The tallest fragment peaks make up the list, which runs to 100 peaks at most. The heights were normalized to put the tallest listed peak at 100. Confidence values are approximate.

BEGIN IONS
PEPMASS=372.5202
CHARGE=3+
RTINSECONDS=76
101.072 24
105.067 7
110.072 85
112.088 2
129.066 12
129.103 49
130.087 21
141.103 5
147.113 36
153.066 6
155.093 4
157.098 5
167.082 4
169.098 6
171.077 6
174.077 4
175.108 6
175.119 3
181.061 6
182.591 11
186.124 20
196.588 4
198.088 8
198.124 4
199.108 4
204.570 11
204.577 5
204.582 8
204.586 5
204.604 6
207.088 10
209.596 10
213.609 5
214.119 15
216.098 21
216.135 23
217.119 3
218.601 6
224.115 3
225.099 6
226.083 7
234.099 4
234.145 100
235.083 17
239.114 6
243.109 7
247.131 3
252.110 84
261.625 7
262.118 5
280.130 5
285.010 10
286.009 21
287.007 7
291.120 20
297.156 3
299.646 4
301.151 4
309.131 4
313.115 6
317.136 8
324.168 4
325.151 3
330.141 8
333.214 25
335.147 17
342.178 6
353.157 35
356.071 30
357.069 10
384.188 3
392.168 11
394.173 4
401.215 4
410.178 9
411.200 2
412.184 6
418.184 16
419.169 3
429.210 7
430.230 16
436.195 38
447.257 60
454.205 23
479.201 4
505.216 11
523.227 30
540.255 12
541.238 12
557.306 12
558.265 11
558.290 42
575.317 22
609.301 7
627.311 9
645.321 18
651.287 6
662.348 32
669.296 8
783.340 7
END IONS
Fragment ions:
- 101.072: Imm-Q
- 110.072: Imm-H
- 129.103: y1-H2O
- 130.087: y1-NH3
- 147.113: y1
- 186.124: int(NV-CO)
- 198.088: int(NT-H2O)
- 214.119: int(NV)
- 216.098: int(NT)
- 216.135: y2-H2O
- 217.119: y2-NH3
- 218.601: b4-H2O^2+
- 224.115: a2
- 234.099: b2-H2O
- 234.145: y2
- 235.083: b2-NH3
- 243.109: int(QN)
- 252.110: b2
- 262.118: b5-H2O^2+
- 301.151: int(NVS)
- 330.141: int(SQN)
- 333.214: y3
- 342.178: int(QNV)
- 353.157: b3
- 429.210: int(SQNV)
- 430.230: y4-NH3
- 436.195: b4-H2O
- 447.257: y4
- 454.205: b4
- 523.227: b5-H2O
- 541.238: b5
- 557.306: y5-H2O
- 558.290: y5-NH3
- 575.317: y5
- 645.321: y6-NH3
- 651.287: b6-H2O
- 662.348: y6
- 669.296: b6
- 783.340: b7
Suggested sequence: HNTTSQNVSK (99%)
Modified residues: none; Calculated monoisotopic mass: 1114.5367 Da; Precursor mass error: +1.9 ppm; Protein: RNA-binding protein 33 (RBM33, Q96EV2); Residues: 683-692; Taxon: Homo sapiens; Neutral mass: 1114.539 Da; Residues the ladder does not order: H1-N2

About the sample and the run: The sample derives from Homo sapiens. Sample conditions: strain: U2OS; material: cells; method: Q Exactive HF; fraction: F1. Cleaved with trypsin. Ion dissociation was performed by HCD.